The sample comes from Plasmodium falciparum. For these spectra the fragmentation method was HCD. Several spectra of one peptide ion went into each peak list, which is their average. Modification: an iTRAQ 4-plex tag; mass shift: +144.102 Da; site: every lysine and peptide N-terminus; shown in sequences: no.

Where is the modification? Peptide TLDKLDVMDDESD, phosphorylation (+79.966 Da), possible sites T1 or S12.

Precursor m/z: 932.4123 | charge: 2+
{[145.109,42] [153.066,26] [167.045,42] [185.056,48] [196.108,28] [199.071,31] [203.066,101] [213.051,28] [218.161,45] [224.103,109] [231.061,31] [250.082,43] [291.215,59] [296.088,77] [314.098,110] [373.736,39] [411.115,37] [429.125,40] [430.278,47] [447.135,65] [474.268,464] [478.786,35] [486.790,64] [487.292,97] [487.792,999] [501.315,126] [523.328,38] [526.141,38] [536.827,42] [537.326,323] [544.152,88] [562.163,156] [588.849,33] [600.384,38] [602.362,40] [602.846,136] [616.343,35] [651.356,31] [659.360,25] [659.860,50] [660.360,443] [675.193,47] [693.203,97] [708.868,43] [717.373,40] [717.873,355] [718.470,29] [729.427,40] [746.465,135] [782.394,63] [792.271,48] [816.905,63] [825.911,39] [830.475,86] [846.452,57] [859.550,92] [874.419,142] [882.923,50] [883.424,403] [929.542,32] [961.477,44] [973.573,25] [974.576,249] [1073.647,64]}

When tested against b_3 at 474.268, b_6(2+) at 487.792 and b_9(2+) at 660.360, the placement at S12 holds and the placement at T1 does not. Site assignment: S12 (TLDKLDVMDDES(ph)D).

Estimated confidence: 99%
Fragment ions: 145.109 [cleaved tag] | 203.066 [y_2-H3PO4] | 218.161 [a_1] | 231.061 [int DD] | 447.135 [y_4-H3PO4] | 474.268 [b_3] | 478.786 [b_6-H2O(2+)] | 487.792 [b_6(2+)] | 501.315 [int LDK] | 537.326 [b_7(2+)] | 562.163 [y_5-H3PO4] | 600.384 [int KLDV] | 602.846 [b_8(2+)] | 616.343 [int DKLD] | 651.356 [b_9-H2O(2+)] | 660.360 [b_9(2+)] | 693.203 [y_6-H3PO4] | 708.868 [b_10-H2O(2+)] | 717.873 [b_10(2+)] | 718.470 [a_4] | 746.465 [b_4] | 782.394 [b_11(2+)] | 792.271 [y_7-H3PO4] | 816.905 [b_12-H3PO4(2+)] | 859.550 [b_5] | 883.424 [p-H3PO4(2+)] | 974.576 [b_6] | 1073.647 [b_7]